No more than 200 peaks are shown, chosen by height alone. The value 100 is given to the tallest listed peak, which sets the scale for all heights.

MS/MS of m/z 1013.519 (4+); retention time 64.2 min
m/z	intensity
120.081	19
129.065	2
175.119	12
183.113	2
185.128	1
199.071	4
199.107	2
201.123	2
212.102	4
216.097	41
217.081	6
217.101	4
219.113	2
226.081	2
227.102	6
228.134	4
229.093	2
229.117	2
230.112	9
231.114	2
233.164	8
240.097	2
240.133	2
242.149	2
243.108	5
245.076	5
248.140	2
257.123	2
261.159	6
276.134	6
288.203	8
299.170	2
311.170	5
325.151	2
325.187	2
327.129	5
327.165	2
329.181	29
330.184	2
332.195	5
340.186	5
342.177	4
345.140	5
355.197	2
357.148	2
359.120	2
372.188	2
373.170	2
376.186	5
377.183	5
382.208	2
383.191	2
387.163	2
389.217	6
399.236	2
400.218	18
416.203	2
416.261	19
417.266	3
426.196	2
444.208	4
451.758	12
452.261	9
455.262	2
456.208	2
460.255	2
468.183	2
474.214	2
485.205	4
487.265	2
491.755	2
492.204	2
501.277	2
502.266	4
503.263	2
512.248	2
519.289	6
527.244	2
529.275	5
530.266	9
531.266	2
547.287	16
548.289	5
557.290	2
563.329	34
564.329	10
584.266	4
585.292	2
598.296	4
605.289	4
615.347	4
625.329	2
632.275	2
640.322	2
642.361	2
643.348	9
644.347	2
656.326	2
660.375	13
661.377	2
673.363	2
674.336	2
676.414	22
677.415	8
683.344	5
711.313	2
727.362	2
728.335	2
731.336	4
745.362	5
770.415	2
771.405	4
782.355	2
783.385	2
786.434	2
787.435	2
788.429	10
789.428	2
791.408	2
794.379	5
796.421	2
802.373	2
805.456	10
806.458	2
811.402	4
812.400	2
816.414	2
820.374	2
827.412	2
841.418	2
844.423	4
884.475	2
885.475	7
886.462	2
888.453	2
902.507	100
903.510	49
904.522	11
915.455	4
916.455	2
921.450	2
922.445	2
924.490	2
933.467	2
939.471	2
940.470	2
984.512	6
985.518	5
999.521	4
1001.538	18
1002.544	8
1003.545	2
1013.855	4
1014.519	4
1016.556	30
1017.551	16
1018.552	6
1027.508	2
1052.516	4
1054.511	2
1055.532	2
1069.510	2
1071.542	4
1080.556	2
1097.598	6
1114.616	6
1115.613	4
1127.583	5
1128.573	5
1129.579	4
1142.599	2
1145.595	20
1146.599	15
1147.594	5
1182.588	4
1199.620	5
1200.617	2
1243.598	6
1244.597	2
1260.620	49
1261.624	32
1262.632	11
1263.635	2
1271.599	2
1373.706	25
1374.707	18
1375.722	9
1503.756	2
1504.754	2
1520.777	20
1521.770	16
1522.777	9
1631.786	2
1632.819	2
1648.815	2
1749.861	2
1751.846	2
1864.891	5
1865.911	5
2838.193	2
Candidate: TNIAFLQNVLNNQQFLAGTVDTQFIDENPELFQLR (confidence 98%)
PTMs: none; Cleavages seen: 22 of 34; Taxon: Homo sapiens
Interpreted peaks: 120.081 [F immonium], 129.065 [int AG], 175.119 [y1], 183.113 [int TV-18], 185.128 [int IA], 199.071 [b2-17], 199.107 [int PE-28], 201.123 [int TV], 212.102 [int NP], 216.097 [b2], 217.081 [int DT], 217.101 [b2 13C], 219.113 [int AF], 227.102 [int PE], 228.134 [int NI], 229.093 [int NN], 229.117 [int ID], 230.112 [int TQ], 231.114 [int TQ 13C], 233.164 [int FL-28], 242.149 [int LQ], 243.108 [int QN], 245.076 [int DE], 248.140 [int QF-28], 257.123 [int QQ], 261.159 [int FL], 276.134 [int QF], 288.203 [y2], 299.170 [int NIA], 311.170 [b3-18], 327.129 [int DTQ-18], 329.181 [b3], 330.184 [b3 13C], 332.195 [int IAF], 340.186 [int PEL], 342.177 [int QNV], 345.140 [int DTQ], 357.148 [int NNQ], 359.120 [int DEN], 373.170 [int GTVD], 376.186 [int FID], 377.183 [int TQF], 382.208 [b4-18], 383.191 [b4-17], 389.217 [int FLQ], 399.236 [y3-17], 400.218 [b4], 416.261 [y3], 417.266 [y3 13C], 444.208 [int VDTQ], 451.758 [y7^2], 452.261 [y7^2 13C], 455.262 [int LQNV], 460.255 [int AFLQ], 503.263 [int FLQN], 519.289 [a5], 529.275 [b5-18], 530.266 [b5-17], 531.266 [b5-17 13C], 547.287 [b5], 548.289 [b5 13C], 563.329 [y4], 564.329 [y4 13C], 642.361 [b6-18], 643.348 [b6-17], 644.347 [b6-17 13C], 660.375 [b6], 661.377 [b6 13C], 676.414 [y5], 677.415 [y5 13C], 770.415 [b7-18], 771.405 [b7-17], 788.429 [b7], 789.428 [b7 13C], 805.456 [y6], 806.458 [y6 13C], 816.414 [y13-17^2], 885.475 [y7-17], 902.507 [y7], 903.510 [y7 13C], 904.522 [y7 13C2], 984.512 [b9-17], 985.518 [b9-17 13C], 999.521 [y8-17], 1001.538 [b9], 1002.544 [b9 13C], 1003.545 [b9 13C2], 1016.556 [y8], 1017.551 [y8 13C], 1018.552 [y8 13C2], 1052.516 [y18-18^2], 1097.598 [b10-17], 1114.616 [b10], 1115.613 [b10 13C], 1127.583 [y9-18], 1128.573 [y9-17], 1129.579 [y9-17 13C], 1145.595 [y9], 1146.599 [y9 13C], 1147.594 [y9 13C2], 1243.598 [y10-17], 1244.597 [y10-17 13C], 1260.620 [y10], 1261.624 [y10 13C], 1262.632 [y10 13C2], 1263.635 [y10 13C3], 1373.706 [y11], 1374.707 [y11 13C], 1503.756 [y12-17], 1504.754 [y12-17 13C], 1520.777 [y12], 1521.770 [y12 13C], 1522.777 [y12 13C2], 1648.815 [y13], 1864.891 [y15]

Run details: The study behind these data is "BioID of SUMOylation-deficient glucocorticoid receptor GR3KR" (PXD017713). organism=Homo sapiens. Recorded for this sample: strain: Flp-In 293 T-REx; material: cells; genotype: BirA*-GR3KR SUMOylation-deficient glucocorticoid receptor (K277,293,703R), tetracycline-inducible; treatment: dexamethasone; time: 6 h; extract: Strep-Tactin biotin pull-down. Protease for the digest: trypsin. Spectra were acquired by HCD fragmentation; the instrument was LTQ Orbitrap Elite.